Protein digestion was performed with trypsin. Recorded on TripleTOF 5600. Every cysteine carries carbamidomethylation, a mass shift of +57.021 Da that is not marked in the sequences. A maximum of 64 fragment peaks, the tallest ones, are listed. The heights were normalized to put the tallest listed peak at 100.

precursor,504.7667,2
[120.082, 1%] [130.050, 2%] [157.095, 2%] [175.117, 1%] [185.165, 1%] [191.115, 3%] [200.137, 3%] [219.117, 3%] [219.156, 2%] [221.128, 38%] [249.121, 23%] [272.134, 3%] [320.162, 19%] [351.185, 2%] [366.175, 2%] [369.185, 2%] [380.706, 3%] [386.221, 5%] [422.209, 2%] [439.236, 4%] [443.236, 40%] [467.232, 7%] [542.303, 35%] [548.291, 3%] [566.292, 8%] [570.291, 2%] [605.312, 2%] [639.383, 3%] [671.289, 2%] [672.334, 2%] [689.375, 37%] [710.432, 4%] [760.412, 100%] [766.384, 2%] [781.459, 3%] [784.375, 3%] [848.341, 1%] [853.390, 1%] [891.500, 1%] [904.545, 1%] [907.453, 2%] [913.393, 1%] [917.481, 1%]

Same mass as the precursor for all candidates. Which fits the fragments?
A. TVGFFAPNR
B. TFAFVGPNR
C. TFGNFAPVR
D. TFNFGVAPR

Answer B: TFAFVGPNR.

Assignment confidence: 99%
What each peak is:
175.117: y1
386.221: y3
443.236: y4
542.303: y5
689.375: y6
760.412: y7
380.706: y7(2+)
249.121: b2
320.162: b3
467.232: b4
566.292: b5
272.134: y2-NH3
369.185: y3-NH3
672.334: y6-NH3
548.291: b5-H2O
605.312: b6-H2O
221.128: a2
439.236: a4
157.095: internal-VG
120.082: imm F